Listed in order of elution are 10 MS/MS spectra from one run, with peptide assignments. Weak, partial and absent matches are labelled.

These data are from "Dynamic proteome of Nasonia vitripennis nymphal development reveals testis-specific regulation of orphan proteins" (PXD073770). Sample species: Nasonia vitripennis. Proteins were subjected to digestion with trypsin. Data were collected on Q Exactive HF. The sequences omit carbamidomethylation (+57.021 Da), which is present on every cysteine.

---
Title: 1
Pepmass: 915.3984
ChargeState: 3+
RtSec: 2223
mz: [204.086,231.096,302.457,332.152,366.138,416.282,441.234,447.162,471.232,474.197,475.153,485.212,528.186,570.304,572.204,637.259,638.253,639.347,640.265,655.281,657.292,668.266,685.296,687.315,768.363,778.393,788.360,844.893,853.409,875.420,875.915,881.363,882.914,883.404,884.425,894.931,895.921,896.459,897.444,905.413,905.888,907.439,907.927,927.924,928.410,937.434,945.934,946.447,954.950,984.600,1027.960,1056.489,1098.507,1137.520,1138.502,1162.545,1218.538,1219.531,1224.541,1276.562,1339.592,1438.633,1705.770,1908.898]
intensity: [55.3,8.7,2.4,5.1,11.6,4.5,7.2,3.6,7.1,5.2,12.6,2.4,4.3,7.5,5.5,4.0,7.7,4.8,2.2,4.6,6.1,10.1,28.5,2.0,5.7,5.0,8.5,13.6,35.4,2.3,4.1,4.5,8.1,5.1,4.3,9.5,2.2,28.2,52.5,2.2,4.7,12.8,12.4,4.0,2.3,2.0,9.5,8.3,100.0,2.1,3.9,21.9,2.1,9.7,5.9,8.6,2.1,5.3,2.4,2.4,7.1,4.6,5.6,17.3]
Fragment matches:
mz,ion
778.393,y7
907.439,y8 +E
471.232,b4
570.304,b5 +V
928.410,b8 +DNE
1218.538,y11-NH3
657.292,b12-H2O 2+
204.086,oxonium HexNAc
366.138,oxonium HexHexNAc
528.186,oxonium Hex2HexNAc
853.409,Y0 2+
954.950,Y1 2+
1027.960,Y1+Fuc 2+
1056.489,Y2 2+
1137.520,Y3 2+
1908.898,Y1
231.096,internal ET
Peptide matches:
1. FSVHVDNETSTNSLR plus an N-glycan near 1038 Da; its composition is open, high

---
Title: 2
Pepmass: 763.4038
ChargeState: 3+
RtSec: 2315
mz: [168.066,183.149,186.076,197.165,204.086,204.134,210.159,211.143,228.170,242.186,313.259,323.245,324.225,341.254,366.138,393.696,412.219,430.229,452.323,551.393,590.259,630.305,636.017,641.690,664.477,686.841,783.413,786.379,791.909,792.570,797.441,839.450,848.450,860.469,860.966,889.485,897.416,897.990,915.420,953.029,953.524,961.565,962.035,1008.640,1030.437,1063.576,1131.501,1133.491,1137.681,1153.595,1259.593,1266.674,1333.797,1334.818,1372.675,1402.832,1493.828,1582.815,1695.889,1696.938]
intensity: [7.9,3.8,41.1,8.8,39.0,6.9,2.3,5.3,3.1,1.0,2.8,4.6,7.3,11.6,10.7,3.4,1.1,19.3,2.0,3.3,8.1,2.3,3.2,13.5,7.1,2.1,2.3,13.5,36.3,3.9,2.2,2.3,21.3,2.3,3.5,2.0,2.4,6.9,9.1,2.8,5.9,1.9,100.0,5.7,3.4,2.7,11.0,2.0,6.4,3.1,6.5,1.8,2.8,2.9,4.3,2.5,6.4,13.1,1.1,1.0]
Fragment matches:
mz,ion
204.134,y2 +GK
430.229,y4 +PE
590.259,y5 +C
786.379,y7 +PV
393.696,y7 2+
915.420,y8 +E
1030.437,y9 +D
1131.501,y10 +T
1259.593,y11 +K
630.305,y11 2+
1372.675,y12 +L
686.841,y12 2+
1582.815,y14 +PI
791.909,y14 2+
1695.889,y15 +L
848.450,y15 2+
897.990,y16 2+ +V
228.170,b2 +KV
341.254,b3 +L
551.393,b5 +PI
664.477,b6 +L
792.570,b7 +K
1008.640,b9 +TD
1137.681,b10 +E
1333.797,b12 +PV
1493.828,b13 +C
860.469,b15 2+ +PE
412.219,y4-H2O
897.416,y8-H2O
839.450,y15-H2O 2+
210.159,b2-H2O
211.143,b2-NH3
323.245,b3-H2O
324.225,b3-NH3
313.259,a3
168.066,oxonium HexNAc-2H2O
186.076,oxonium HexNAc-H2O
204.086,oxonium HexNAc
366.138,oxonium HexHexNAc
641.690,Y0 3+
962.035,Y0 2+
1063.576,Y1 2+
242.186,internal LK
452.323,internal PILK
860.966,b15 2+ 13C
Peptide matches:
1. KVLPILKT(O-HexNAc1Hex1)DEPVCPEGK, high
PTMs: O-linked sugar of composition HexNAc1Hex1 on T8; Precursor error: +1.2 ppm; Species: Nasonia vitripennis

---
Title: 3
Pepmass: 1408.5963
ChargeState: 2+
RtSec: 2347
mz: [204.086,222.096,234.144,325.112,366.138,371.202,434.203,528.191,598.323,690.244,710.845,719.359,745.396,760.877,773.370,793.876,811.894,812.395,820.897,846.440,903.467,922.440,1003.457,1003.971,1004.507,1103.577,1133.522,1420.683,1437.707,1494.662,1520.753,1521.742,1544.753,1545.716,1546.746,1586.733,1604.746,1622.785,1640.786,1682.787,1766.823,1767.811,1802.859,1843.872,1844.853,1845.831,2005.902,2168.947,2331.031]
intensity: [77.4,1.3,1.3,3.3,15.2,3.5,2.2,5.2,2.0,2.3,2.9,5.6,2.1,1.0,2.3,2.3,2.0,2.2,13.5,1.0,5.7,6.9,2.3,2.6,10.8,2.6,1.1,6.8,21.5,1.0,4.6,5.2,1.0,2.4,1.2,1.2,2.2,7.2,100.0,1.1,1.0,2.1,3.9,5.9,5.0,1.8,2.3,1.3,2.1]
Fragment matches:
mz,ion
234.144,y2 +SK
371.202,y3 +H
598.323,y5 +NI
745.396,y6 +F
846.440,y7 +T
903.467,y8 +G
1004.507,y9 +T
1103.577,y10 +V
434.203,b4
204.086,oxonium HexNAc
366.138,oxonium HexHexNAc
528.191,oxonium Hex2HexNAc
719.359,Y0 2+
820.897,Y1 2+
922.440,Y2 2+
1003.457,Y3 2+
1437.707,Y0
1640.786,Y1
1843.872,Y2
2005.902,Y3
Peptide matches:
1. GYN(HexNAc2Hex6)VTGTFNIHSK, high
PTMs: an N-glycan of composition HexNAc2Hex6 on N3; Precursor error: -0.9 ppm; Species: Nasonia vitripennis

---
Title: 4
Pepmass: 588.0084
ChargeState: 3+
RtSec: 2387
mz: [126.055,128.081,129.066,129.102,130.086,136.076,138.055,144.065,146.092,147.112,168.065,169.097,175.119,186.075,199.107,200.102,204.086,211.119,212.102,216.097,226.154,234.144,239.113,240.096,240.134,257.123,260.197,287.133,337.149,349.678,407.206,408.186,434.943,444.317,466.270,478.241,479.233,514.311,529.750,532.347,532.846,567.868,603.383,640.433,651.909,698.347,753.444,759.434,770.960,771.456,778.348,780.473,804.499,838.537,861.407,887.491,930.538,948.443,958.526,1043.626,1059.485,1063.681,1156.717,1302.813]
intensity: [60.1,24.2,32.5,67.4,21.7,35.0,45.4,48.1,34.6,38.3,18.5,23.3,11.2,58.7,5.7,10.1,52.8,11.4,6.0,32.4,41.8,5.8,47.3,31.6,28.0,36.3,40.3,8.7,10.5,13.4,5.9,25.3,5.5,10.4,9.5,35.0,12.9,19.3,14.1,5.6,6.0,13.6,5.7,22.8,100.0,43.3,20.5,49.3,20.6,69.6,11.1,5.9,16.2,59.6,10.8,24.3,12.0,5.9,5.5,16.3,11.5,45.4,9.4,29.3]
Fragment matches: no assignments
Peptide matches: not identified

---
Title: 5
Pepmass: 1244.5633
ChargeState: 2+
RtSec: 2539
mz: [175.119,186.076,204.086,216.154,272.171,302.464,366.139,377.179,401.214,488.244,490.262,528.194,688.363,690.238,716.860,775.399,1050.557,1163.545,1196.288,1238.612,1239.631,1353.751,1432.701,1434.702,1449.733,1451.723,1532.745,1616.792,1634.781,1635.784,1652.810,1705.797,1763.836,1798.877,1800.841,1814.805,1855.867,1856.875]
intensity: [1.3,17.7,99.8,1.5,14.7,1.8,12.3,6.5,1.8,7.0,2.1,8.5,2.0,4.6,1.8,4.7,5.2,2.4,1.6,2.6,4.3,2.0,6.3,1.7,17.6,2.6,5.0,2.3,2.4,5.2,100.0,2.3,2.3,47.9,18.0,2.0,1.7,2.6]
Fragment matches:
mz,ion
175.119,y1 +R
272.171,y2 +P
401.214,y3 +E
488.244,y4 +S
688.363,y6 +SI
775.399,y7 +S
377.179,b3 +VYN
490.262,b4 +I
186.076,oxonium HexNAc-H2O
204.086,oxonium HexNAc
366.139,oxonium HexHexNAc
528.194,oxonium Hex2HexNAc
1449.733,Y0
1652.810,Y1
1798.877,Y1+Fuc
1855.867,Y2
1856.875,Y2 13C
Peptide matches:
1. VYNIAN(HexNAc2Hex3Fuc1)SSISEPR, high
PTMs: an N-glycan of composition HexNAc2Hex3Fuc1 on N6; Precursor error: +4.4 ppm; Species: Nasonia vitripennis

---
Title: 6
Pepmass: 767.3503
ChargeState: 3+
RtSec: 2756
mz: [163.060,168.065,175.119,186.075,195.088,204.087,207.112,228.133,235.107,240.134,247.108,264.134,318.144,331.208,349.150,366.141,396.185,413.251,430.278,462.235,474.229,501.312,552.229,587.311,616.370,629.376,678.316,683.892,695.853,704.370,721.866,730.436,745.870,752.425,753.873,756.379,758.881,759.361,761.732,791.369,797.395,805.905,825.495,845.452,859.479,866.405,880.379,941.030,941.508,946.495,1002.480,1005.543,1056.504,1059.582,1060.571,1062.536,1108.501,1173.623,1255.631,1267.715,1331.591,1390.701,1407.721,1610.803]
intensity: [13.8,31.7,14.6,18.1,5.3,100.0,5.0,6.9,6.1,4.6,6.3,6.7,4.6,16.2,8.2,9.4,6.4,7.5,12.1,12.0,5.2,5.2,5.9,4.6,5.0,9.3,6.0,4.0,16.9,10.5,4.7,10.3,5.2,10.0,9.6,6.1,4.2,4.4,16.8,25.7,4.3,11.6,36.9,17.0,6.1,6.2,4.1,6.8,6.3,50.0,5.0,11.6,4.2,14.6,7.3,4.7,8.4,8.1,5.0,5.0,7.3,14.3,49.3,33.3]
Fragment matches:
mz,ion
175.119,y1 +R
331.208,y3 +GV
430.278,y4 +V
616.370,y6 +SV
845.452,y8 +DN
946.495,y9 +T
1059.582,y10 +L
1173.623,y11 +N
587.311,y11 2+
235.107,b2 +YA
349.150,b3 +N
462.235,b4 +L
678.316,b6 +TD
413.251,y4-NH3
207.112,a2
168.065,oxonium HexNAc-2H2O
186.075,oxonium HexNAc-H2O
204.087,oxonium HexNAc
366.141,oxonium HexHexNAc
704.370,Y0 2+
805.905,Y1 2+
1407.721,Y0
1610.803,Y1
228.133,internal NL
Peptide matches:
1. YAN(HexNAc2Hex3)LTDNSVVGVR, high
PTMs: an N-glycan of composition HexNAc2Hex3 on N3; Precursor error: -1.5 ppm; Species: Nasonia vitripennis

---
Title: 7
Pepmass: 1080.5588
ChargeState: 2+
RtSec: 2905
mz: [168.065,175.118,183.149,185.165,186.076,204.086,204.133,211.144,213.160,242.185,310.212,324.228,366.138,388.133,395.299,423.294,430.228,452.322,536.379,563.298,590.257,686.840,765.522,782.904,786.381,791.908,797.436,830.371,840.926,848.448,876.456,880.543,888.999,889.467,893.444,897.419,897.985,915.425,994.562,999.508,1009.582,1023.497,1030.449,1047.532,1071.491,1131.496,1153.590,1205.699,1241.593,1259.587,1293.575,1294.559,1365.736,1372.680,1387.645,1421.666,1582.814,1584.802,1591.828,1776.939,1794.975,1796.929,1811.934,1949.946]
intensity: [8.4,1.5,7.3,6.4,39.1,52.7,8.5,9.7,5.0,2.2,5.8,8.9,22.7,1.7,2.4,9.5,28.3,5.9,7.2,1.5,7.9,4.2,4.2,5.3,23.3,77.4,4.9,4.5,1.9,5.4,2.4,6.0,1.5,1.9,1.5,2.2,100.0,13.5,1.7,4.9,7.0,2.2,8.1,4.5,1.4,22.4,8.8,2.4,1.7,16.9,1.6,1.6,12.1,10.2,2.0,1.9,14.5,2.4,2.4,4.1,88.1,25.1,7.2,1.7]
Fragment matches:
mz,ion
204.133,y2 +GK
430.228,y4 +PE
590.257,y5 +C
786.381,y7 +PV
915.425,y8 +E
1030.449,y9 +D
1131.496,y10 +T
1259.587,y11 +K
1372.680,y12 +L
686.840,y12 2+
1582.814,y14 +PI
791.908,y14 2+
848.448,y15 2+ +L
213.160,b2 +VL
310.212,b3 +P
423.294,b4 +I
536.379,b5 +L
765.522,b7 +KT
880.543,b8 +D
1009.582,b9 +E
1205.699,b11 +PV
1365.736,b12 +C
1591.828,b14 +PE
897.419,y8-H2O
1241.593,y11-H2O
782.904,y14-H2O 2+
185.165,a2
395.299,a4
168.065,oxonium HexNAc-2H2O
186.076,oxonium HexNAc-H2O
204.086,oxonium HexNAc
366.138,oxonium HexHexNAc
897.985,Y0 2+
999.508,Y1 2+
1794.975,Y0
183.149,internal LP-CO
211.144,internal LP
242.185,internal LK
324.228,internal LPI
452.322,internal PILK
Peptide matches:
1. VLPILKT(O-HexNAc1Hex1)DEPVCPEGK, high
PTMs: O-linked sugar of composition HexNAc1Hex1 on T7; Precursor error: +5.1 ppm; Species: Nasonia vitripennis

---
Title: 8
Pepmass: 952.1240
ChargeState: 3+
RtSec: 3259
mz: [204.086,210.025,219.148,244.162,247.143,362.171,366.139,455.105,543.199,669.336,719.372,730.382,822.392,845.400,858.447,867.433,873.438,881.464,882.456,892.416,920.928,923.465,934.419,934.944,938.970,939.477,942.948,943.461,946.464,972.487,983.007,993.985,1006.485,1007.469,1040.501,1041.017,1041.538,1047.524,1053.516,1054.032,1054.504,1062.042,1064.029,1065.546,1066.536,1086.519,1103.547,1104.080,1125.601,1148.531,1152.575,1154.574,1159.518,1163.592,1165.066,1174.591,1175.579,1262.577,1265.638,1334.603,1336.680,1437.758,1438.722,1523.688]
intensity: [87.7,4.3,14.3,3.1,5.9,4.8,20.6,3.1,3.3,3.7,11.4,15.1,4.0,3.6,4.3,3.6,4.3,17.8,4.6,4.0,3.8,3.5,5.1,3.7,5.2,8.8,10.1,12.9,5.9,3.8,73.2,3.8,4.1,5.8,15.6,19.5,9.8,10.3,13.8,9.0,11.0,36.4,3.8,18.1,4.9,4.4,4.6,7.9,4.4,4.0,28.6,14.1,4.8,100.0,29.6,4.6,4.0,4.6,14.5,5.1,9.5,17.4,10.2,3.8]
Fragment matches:
mz,ion
730.382,y8
867.433,y9 +H
1065.546,y11 +PT
1152.575,y12 +S
1265.638,y13 +I
1336.680,y14 +A
1437.758,y15 +T
719.372,y15 2+
881.464,y18 2+ +PNI
938.970,y19 2+ +D
247.143,b2 +FV
362.171,b3 +D
858.447,b8
1047.524,y11-H2O
669.336,b6-NH3
1041.538,b10-NH3
219.148,a2
204.086,oxonium HexNAc
366.139,oxonium HexHexNAc
1062.042,Y0 2+
1163.592,Y1 2+
939.477,y19 2+ 13C
Peptide matches:
1. FVDPN(HexNAc2Hex2)ITAISPTHGPVSGGTR picked at isotope +1, high
PTMs: an N-glycan of composition HexNAc2Hex2 on N5; Species: Nasonia vitripennis

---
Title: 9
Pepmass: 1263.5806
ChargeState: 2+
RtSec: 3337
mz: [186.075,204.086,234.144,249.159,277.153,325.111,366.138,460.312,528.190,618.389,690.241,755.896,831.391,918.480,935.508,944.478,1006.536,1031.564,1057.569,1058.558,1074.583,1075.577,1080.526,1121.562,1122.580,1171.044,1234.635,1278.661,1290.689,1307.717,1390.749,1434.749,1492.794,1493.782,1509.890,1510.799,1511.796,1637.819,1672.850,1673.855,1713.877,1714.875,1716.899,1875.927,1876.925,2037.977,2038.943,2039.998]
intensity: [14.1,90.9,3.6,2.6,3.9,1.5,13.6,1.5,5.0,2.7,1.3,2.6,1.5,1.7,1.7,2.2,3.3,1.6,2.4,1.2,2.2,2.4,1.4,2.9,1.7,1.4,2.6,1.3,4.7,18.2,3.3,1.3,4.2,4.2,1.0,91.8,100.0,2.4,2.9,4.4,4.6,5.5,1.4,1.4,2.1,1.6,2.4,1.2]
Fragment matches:
mz,ion
234.144,y2 +SK
460.312,y4 +LI
618.389,y6 +GT
918.480,y9 +DAN
1031.564,y10 +I
277.153,b2 +YL
1074.583,b10
831.391,b8-NH3
944.478,b9-NH3
1057.569,b10-NH3
249.159,a2
186.075,oxonium HexNAc-H2O
204.086,oxonium HexNAc
366.138,oxonium HexHexNAc
528.190,oxonium Hex2HexNAc
755.896,Y1 2+
1307.717,Y0
1510.799,Y1
1713.877,Y2
1875.927,Y3
2037.977,Y4
1511.796,Y1 13C
1714.875,Y2 13C
1876.925,Y3 13C
Peptide matches:
1. YLIDAN(HexNAc2Hex5)GTLISK picked at isotope +2, high
PTMs: an N-glycan of composition HexNAc2Hex5 on N6; Species: Nasonia vitripennis

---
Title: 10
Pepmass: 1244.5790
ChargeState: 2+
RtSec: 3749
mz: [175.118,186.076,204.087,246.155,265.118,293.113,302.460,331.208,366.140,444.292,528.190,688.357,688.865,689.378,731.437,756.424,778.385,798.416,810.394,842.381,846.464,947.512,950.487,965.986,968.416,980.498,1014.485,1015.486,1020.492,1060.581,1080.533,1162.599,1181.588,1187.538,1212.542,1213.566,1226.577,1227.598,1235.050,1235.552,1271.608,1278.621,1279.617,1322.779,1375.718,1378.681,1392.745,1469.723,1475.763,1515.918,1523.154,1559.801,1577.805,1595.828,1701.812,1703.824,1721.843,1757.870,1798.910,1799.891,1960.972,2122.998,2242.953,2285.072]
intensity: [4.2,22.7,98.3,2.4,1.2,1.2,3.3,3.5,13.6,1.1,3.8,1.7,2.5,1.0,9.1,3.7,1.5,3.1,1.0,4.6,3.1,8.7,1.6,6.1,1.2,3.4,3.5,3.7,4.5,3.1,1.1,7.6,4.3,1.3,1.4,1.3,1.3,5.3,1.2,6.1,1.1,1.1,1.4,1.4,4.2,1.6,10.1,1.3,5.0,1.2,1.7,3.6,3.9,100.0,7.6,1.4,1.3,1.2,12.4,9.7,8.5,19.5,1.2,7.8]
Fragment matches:
mz,ion
175.118,y1 +R
331.208,y3 +GV
444.292,y4 +I
731.437,y7 +SSI
846.464,y8 +D
947.512,y9 +T
186.076,oxonium HexNAc-H2O
204.087,oxonium HexNAc
366.140,oxonium HexHexNAc
528.190,oxonium Hex2HexNAc
798.416,Y1 2+
1392.745,Y0
1595.828,Y1
1798.910,Y2
2122.998,Y4
2285.072,Y5
Peptide matches:
1. FAN(HexNAc3Hex3)ITDSSIIGVR, high
PTMs: an N-glycan of composition HexNAc3Hex3 on N3; Precursor error: +2.4 ppm; Species: Nasonia vitripennis